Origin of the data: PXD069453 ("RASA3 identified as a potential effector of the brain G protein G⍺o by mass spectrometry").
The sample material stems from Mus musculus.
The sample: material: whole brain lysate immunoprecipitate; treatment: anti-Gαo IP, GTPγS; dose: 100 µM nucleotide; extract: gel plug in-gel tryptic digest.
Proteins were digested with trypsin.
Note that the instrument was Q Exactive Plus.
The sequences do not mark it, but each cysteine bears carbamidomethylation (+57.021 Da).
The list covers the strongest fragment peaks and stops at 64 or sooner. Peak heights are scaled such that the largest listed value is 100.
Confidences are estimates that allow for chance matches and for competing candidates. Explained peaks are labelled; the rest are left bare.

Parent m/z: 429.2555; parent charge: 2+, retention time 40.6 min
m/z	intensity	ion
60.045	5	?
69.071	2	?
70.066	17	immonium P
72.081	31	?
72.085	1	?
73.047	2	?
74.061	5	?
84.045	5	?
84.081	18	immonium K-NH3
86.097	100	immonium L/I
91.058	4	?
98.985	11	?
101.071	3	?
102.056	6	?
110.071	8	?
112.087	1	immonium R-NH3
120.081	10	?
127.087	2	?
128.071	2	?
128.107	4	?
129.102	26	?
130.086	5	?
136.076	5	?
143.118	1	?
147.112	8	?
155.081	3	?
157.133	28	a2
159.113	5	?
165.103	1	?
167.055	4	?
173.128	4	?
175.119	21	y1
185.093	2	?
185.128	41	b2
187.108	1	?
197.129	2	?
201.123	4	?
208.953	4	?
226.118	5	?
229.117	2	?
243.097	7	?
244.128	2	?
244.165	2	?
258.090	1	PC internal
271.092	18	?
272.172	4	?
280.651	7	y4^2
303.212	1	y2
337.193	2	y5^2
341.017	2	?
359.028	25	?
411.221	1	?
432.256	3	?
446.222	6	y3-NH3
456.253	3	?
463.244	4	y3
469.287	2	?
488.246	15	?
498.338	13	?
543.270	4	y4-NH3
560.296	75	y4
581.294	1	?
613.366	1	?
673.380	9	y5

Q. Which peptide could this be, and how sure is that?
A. ALIPCKR
How sure: very strong, 98%

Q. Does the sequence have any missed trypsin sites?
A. Yes; the enzyme missed 1, after K6.